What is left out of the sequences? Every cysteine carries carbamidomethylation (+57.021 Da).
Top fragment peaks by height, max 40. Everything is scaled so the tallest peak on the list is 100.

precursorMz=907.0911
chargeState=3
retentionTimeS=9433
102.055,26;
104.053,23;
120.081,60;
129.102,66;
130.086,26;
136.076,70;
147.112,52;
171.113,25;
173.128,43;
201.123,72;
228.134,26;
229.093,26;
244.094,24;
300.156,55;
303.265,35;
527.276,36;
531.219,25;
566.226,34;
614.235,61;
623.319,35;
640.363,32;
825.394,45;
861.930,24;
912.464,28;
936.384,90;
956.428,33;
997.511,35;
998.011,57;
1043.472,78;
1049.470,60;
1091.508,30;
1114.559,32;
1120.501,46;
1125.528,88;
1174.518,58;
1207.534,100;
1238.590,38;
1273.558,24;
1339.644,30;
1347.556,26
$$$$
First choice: LGELNIGMDGLGNEVSALNQQCN(deam)GSK - 0.85
Modified residues: deamidation on N23
Formula: C110H183N33O43S2
Mass error: -2.7 ppm
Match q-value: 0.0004
Protein match: WD repeat-containing protein 47 (WDR47, O94967)
Protein positions: 483-508
Species: Homo sapiens
Residues whose order the peaks leave open: L1-G2, L4-N5, G7-V15, N19-Q21, C22-S25
Marked peaks: 102.06: imm. E, 104.05: imm. M, 129.10: y1-H2O, 130.09: y1-NH3, 147.11: y1, 171.11: b2, 228.13: internal-GLG, 300.16: b3, 527.28: b5, 566.23: y5, 640.36: b6, 936.38: y8, 1049.47: y9, 1120.50: y10, 1207.53: y11

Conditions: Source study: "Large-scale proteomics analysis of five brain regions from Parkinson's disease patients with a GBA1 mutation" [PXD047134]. The sample was taken from Homo sapiens. Sample details: material: brain tissue; clinical group: idiopathic Parkinson's disease. Proteolysis: trypsin. Note that the data were acquired on Q Exactive HF with HCD fragmentation.